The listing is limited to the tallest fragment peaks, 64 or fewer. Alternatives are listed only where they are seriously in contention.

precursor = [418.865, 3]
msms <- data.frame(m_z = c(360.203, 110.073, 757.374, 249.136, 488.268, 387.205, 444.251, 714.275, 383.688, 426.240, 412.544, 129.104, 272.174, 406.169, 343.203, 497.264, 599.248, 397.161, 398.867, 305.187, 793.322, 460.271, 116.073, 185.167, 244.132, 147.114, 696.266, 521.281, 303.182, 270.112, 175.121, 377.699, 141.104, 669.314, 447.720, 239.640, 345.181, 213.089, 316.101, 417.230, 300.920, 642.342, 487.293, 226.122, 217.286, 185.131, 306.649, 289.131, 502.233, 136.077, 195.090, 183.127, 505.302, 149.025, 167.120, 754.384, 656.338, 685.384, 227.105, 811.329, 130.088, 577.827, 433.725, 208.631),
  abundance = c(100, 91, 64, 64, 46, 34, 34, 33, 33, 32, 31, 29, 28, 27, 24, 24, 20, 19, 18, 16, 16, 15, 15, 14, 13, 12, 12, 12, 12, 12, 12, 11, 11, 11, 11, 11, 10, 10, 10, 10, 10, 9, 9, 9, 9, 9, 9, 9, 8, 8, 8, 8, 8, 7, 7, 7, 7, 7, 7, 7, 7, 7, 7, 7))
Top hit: KDVTPDN[Ammonia-loss]DDRP
Estimated probability: 90%
Modifications: ammonia loss on N7; Monoisotopic mass: 1253.5524 Da; Intensity explained: 29%; Bonds covered: 9 of 10; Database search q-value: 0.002; Precursor neutral mass: 1253.573 Da
Fragment ions:
y3	387.205
b4	444.251
y6	714.275
b4-H2O	426.240
y2	272.174
y7^2+	406.169
b3	343.203
y5	599.248
y7-H2O^2+	397.161
y7-H2O	793.322
y1	116.073
b2	244.132
y6-H2O	696.266
b2-H2O	226.122
y4	502.233
b6	656.338
b2-NH3	227.105
y7	811.329

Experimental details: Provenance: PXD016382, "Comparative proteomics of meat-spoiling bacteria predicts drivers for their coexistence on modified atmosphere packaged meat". Sample details: material: bacterial cells; medium: meat simulation medium; time: exponential growth phase. The digest was prepared with trypsin. Fragment spectra were generated by HCD and measured on Q Exactive HF-X.